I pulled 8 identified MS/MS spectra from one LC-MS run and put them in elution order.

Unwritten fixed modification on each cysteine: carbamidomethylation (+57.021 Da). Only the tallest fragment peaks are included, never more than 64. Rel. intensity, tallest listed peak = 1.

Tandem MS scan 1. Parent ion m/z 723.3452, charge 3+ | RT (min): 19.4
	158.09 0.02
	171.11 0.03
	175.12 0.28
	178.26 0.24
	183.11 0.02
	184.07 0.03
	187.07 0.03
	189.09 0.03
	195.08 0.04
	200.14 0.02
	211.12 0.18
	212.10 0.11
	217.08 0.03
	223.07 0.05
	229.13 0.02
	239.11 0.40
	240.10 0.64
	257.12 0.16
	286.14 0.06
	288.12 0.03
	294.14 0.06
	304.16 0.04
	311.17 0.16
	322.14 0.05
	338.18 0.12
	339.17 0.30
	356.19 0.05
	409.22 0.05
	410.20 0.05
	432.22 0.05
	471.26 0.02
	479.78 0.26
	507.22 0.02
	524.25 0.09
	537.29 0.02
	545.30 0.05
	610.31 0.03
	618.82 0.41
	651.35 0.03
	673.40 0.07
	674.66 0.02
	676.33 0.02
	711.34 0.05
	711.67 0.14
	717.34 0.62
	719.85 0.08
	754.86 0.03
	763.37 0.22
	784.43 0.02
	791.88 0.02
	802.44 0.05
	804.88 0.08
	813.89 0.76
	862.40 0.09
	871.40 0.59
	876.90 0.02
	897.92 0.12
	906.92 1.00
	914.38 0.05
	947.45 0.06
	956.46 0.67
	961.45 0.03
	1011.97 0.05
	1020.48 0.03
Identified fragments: 175.12 y1 | 304.16 y2 | 432.22 y3 | 545.30 y4 | 673.40 y5 | 802.44 y6 | 479.78 y7 2+ | 537.29 y8 2+ | 618.82 y9 2+ | 676.33 y10 2+ | 719.85 y11 2+ | 763.37 y12 2+ | 813.89 y13 2+ | 871.40 y14 2+ | 906.92 y15 2+ | 956.46 y16 2+ | 1020.48 y17 2+ | 257.12 b2 | 356.19 b3 | 158.09 y1-NH3 | 784.43 y6-H2O | 471.26 y7-NH3 2+ | 610.31 y9-NH3 2+ | 711.34 y11-NH3 2+ | 754.86 y12-NH3 2+ | 804.88 y13-H2O 2+ | 862.40 y14-H2O 2+ | 897.92 y15-H2O 2+ | 947.45 y16-H2O 2+ | 1011.97 y17-NH3 2+ | 239.11 b2-H2O | 240.10 b2-NH3 | 338.18 b3-H2O | 339.17 b3-NH3 | 409.22 b4-H2O | 410.20 b4-NH3 | 524.25 b5-H2O | 914.38 b9-H2O | 229.13 a2 | 717.34 p-H2O 3+ | 171.11 int(VA) | 187.07 int(AD) | 189.09 int(TS) | 217.08 int(DT) | 286.14 int(VAD) | 288.12 int(ADT)
Peptide call: QQVADTSSDYDREKLQER
Estimated confidence: 99%

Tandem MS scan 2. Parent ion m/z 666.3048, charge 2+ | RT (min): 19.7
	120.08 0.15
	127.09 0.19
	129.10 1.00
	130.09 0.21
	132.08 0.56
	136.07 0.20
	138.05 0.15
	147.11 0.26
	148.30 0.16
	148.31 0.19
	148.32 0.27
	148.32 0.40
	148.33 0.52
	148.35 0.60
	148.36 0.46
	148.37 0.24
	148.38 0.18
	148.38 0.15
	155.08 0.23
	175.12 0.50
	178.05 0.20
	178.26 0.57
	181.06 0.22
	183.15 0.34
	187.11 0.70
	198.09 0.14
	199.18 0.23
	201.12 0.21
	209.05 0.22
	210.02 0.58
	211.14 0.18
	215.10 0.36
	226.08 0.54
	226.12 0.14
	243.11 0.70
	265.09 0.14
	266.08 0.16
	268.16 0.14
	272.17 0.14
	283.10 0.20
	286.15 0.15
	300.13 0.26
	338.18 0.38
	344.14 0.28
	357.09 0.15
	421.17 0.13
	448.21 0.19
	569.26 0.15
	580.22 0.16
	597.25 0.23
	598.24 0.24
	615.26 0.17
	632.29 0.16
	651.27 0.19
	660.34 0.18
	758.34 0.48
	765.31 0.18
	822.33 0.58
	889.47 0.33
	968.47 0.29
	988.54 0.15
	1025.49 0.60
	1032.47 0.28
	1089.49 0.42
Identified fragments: 175.12 y1 | 651.27 y5 | 765.31 y6 | 822.33 y7 | 1032.47 y9 | 1089.49 y10 | 243.11 b2 | 300.13 b3 | 758.34 y7-CH4SO | 968.47 y9-CH4SO | 1025.49 y10-CH4SO | 226.08 b2-NH3 | 283.10 b3-NH3 | 268.16 int(GPL)
Peptide call: NQGPLGNEEM[+15.9949]AR
Estimated confidence: 99%

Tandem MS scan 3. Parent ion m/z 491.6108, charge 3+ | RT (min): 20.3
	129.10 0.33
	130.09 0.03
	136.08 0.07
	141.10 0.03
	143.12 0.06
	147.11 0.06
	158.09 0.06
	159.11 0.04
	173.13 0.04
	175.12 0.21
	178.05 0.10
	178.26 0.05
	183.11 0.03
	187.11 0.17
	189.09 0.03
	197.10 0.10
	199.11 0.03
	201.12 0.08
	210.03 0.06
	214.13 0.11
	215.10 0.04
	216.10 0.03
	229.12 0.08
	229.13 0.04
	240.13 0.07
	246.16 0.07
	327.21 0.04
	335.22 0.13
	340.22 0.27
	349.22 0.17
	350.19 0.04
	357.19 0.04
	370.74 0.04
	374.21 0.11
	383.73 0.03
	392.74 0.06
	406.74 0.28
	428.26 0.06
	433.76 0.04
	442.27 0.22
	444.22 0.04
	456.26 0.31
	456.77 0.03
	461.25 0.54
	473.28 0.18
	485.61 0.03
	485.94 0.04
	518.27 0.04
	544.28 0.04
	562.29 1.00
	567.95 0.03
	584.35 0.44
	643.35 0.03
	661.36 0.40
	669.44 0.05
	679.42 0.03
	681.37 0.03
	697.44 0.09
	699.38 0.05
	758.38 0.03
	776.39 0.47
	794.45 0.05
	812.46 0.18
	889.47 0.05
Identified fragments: 175.12 y1 | 246.16 y2 | 374.21 y3 | 461.25 y4 | 562.29 y5 | 661.36 y6 | 776.39 y7 | 889.47 y8 | 214.13 b2 | 327.21 b3 | 456.26 b4 | 584.35 b5 | 697.44 b6 | 349.22 b6 2+ | 812.46 b7 | 406.74 b7 2+ | 158.09 y1-NH3 | 229.13 y2-NH3 | 357.19 y3-NH3 | 444.22 y4-NH3 | 544.28 y5-H2O | 643.35 y6-H2O | 758.38 y7-H2O | 197.10 b2-NH3 | 679.42 b6-H2O | 340.22 b6-H2O 2+ | 794.45 b7-H2O | 428.26 a4 | 669.44 a6 | 485.61 p-H2O 3+ | 485.94 p-NH3 3+ | 173.13 int(VT-CO) | 183.11 int(VT-H2O) | 187.11 int(DV-CO) | 189.09 int(TS) | 201.12 int(VT) | 215.10 int(DV) | 216.10 int(SQ) | 229.12 int(LD)
Peptide call: GRIEKLDVTSQAR
Estimated confidence: 99%

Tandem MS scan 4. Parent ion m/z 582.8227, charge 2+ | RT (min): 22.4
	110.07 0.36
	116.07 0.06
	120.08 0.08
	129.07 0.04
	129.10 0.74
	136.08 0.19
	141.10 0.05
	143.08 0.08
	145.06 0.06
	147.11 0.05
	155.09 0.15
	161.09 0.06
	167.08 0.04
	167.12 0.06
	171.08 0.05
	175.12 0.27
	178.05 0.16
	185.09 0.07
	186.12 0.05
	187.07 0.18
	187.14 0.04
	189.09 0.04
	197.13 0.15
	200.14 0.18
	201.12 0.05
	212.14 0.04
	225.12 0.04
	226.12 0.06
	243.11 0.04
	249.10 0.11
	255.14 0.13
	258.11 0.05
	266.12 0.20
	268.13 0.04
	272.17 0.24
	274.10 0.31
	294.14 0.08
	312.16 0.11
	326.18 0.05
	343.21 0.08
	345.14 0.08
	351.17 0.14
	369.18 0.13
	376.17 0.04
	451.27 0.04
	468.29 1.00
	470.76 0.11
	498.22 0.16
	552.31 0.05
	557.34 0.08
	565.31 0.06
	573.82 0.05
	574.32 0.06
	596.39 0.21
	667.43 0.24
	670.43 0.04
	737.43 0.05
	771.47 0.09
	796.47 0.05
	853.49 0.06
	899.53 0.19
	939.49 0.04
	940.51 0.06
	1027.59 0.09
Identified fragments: 175.12 y1 | 272.17 y2 | 468.29 y4 | 596.39 y5 | 667.43 y6 | 796.47 y7 | 853.49 y8 | 940.51 y9 | 470.76 y9 2+ | 225.12 b2 | 312.16 b3 | 369.18 b4 | 498.22 b5 | 255.14 y2-NH3 | 451.27 y4-NH3 | 294.14 b3-H2O | 351.17 b4-H2O | 197.13 a2 | 573.82 p-H2O 2+ | 145.06 int(SG) | 187.07 int(GE) | 200.14 int(AK) | 201.12 int(IS) | 258.11 int(GEA) | 274.10 int(SGE) | 345.14 int(SGEA) | 574.32 p-H2O 2+ M+1
Peptide call: [-17.0265]-QISGEAKPVPR
Estimated confidence: 99%
Looks chimeric with: HQQTITIPAR (2+), giving 266.12 b2 | 343.21 y3 | 557.34 y5 | 670.43 y6 | 771.47 y7 | 899.53 y8 | 1027.59 y9

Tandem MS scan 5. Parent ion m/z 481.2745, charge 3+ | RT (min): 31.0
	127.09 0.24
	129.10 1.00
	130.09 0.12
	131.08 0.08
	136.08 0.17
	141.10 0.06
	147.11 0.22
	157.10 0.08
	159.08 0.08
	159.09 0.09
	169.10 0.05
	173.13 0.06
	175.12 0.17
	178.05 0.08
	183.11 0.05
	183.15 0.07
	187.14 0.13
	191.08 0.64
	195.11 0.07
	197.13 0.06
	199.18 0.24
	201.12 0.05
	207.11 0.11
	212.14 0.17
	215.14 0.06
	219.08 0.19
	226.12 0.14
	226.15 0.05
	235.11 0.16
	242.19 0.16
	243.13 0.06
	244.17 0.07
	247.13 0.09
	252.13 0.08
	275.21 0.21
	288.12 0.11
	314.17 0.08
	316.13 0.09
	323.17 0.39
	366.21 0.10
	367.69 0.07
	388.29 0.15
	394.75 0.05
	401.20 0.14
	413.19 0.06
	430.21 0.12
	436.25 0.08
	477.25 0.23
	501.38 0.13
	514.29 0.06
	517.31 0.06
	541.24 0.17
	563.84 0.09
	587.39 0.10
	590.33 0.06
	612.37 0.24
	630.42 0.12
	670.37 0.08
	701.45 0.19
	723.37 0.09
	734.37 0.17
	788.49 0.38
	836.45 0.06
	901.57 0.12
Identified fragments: 147.11 y1 | 275.21 y2 | 388.29 y3 | 501.38 y4 | 630.42 y5 | 701.45 y6 | 788.49 y7 | 394.75 y7 2+ | 901.57 y8 | 563.84 y10 2+ | 612.37 y11 2+ | 219.08 b2 | 316.13 b3 | 413.19 b4 | 541.24 b5 | 129.10 y1-H2O | 130.09 y1-NH3 | 252.13 b3-CH4SO | 477.25 b5-CH4SO | 590.33 b6-CH4SO | 191.08 a2 | 288.12 int(SAE) | 314.17 int(AEI) | 323.17 int(PPQ) | 401.20 int(ISAE) | 436.25 int(PPQI)
Peptide call: M[+15.9949]APPQISAEILKK
Estimated confidence: 99%

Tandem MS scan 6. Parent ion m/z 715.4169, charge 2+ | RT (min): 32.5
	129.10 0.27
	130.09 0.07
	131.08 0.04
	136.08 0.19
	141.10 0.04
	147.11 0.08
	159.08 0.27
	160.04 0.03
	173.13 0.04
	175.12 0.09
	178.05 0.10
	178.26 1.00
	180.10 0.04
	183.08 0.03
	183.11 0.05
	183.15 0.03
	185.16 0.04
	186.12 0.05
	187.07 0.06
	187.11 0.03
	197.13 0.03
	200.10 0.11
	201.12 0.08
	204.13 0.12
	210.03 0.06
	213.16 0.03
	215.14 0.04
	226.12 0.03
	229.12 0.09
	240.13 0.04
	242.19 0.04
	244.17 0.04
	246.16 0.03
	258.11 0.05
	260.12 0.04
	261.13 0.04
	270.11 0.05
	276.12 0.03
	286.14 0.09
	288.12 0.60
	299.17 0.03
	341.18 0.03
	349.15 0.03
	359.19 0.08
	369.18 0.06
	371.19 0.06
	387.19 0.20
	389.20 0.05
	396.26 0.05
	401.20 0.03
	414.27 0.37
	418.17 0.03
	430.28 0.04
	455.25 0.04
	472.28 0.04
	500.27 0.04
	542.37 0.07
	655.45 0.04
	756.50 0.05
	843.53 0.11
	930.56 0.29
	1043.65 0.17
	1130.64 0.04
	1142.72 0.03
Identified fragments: 147.11 y1 | 204.13 y2 | 414.27 y4 | 542.37 y5 | 655.45 y6 | 756.50 y7 | 843.53 y8 | 930.56 y9 | 1043.65 y10 | 1142.72 y11 | 159.08 b2 | 288.12 b3 | 387.19 b4 | 500.27 b5 | 129.10 y1-H2O | 130.09 y1-NH3 | 186.12 y2-H2O | 187.11 y2-NH3 | 396.26 y4-H2O | 270.11 b3-H2O | 369.18 b4-H2O | 131.08 a2 | 260.12 a3 | 359.19 a4 | 472.28 a5 | 173.13 int(LS-CO) | 183.11 int(LS-H2O) | 185.16 int(VL-CO) | 187.07 int(GE) | 197.13 int(TL-H2O) | 201.12 int(LS) | 213.16 int(VL) | 215.14 int(TL) | 229.12 int(EV) | 242.19 int(LK) | 258.11 int(SST-H2O) | 276.12 int(SST) | 286.14 int(GEV) | 389.20 int(LSST)
Peptide call: TGEVLSSTLKPLGK
Estimated confidence: 99%

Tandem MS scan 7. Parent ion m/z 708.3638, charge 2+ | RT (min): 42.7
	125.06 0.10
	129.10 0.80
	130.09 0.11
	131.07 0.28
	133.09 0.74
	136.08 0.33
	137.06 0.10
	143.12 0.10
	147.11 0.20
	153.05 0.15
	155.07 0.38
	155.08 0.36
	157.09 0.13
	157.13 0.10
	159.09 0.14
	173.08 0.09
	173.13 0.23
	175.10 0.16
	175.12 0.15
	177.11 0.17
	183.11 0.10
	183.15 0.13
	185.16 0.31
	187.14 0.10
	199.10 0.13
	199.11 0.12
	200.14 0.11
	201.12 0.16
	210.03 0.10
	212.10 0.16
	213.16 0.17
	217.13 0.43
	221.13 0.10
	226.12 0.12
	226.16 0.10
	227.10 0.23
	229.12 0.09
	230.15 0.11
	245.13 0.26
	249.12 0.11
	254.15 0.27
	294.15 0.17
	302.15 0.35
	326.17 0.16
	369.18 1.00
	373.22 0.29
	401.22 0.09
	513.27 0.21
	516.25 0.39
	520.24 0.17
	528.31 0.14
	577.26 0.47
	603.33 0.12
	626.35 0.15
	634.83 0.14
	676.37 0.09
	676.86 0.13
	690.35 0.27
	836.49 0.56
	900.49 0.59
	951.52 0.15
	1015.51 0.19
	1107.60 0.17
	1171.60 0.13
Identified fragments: 147.11 y1 | 294.15 y2 | 520.24 y4 | 577.26 y5 | 690.35 y6 | 900.49 y8 | 1015.51 y9 | 1171.60 y11 | 634.83 y12 2+ | 245.13 b2 | 302.15 b3 | 401.22 b4 | 516.25 b5 | 129.10 y1-H2O | 130.09 y1-NH3 | 230.15 y2-CH4SO | 513.27 y5-CH4SO | 626.35 y6-CH4SO | 836.49 y8-CH4SO | 951.52 y9-CH4SO | 1107.60 y11-CH4SO | 217.13 a2 | 373.22 a4 | 676.37 p-CH4SO 2+ | 254.15 int(PGV) | 326.17 int(DPI) | 369.18 int(PGVD) | 676.86 p-CH4SO 2+ M+1
Peptide call: FPGVDPILGPEM[+15.9949]K
Estimated confidence: 99%

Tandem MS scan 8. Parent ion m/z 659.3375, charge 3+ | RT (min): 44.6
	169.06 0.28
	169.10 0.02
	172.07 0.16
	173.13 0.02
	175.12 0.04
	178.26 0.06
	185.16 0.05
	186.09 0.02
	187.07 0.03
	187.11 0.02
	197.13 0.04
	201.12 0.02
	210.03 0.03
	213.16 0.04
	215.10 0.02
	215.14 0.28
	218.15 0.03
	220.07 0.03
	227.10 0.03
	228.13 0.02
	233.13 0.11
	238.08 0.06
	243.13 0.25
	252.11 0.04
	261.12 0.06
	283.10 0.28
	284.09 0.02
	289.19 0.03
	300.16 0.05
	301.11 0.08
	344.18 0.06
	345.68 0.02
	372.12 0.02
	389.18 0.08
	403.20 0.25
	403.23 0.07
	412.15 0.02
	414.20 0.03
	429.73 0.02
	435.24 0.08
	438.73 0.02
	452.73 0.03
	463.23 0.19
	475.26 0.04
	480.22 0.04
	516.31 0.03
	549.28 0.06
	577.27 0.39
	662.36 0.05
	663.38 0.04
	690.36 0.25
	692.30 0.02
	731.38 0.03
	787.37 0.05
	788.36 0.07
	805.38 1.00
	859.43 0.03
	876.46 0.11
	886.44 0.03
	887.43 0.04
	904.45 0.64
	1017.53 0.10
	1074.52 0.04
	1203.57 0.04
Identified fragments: 175.12 y1 | 475.26 y5 | 731.38 y7 | 859.43 y8 | 186.09 b3
Peptide call: AGGFPGAEVIFAQQQGGVSR
Estimated confidence: 90%

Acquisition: Proteins were digested with trypsin. Fragment spectra were generated by HCD and measured on Orbitrap Fusion Lumos.